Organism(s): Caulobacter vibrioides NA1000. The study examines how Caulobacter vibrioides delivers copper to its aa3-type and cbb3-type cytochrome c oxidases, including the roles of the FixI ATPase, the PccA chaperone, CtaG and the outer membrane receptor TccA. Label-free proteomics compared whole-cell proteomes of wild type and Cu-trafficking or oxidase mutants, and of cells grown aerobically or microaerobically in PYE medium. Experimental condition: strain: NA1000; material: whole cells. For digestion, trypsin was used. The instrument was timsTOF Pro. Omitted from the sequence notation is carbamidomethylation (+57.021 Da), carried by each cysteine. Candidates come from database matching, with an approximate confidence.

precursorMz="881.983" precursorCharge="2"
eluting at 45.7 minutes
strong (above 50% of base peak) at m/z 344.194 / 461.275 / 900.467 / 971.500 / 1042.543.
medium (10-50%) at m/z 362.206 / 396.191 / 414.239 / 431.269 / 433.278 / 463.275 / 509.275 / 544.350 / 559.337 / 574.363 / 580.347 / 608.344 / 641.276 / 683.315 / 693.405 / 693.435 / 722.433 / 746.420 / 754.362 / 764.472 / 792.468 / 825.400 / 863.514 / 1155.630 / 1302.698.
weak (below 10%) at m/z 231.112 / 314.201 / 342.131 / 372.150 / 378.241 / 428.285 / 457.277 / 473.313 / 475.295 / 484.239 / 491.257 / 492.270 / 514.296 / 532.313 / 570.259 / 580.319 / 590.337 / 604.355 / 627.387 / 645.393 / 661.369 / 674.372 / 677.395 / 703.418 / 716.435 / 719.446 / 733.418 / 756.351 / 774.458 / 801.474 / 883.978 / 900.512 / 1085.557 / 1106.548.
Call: FTLVFLAAPEDVELAK - very high, 99%
PTMs: none | Elemental formula: C84H131N17O24 | Share of listed intensity explained: 62% | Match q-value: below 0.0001 | From protein: Lactoylglutathione lyase (CCNA_01375, A0A0H3C7Y0) | Position in protein: 39-54 | Organism: Caulobacter vibrioides | Measured neutral mass: 1761.951 Da | Residues whose order the peaks leave open: F1-L3, P9-E10, V12-K16
Interpreted peaks:
559.34 y5
674.37 y6
900.47 y8
971.50 y9
1042.54 y10
1155.63 y11
1302.70 y12
362.21 b3
461.28 b4
608.34 b5
792.47 b7
863.51 b8
231.11 b2-H2O
344.19 b3-H2O
590.34 b5-H2O
703.42 b6-H2O
774.46 b7-H2O
433.28 a4
580.35 a5
764.47 a7
342.13 int(PED)
473.31 int(LVFL)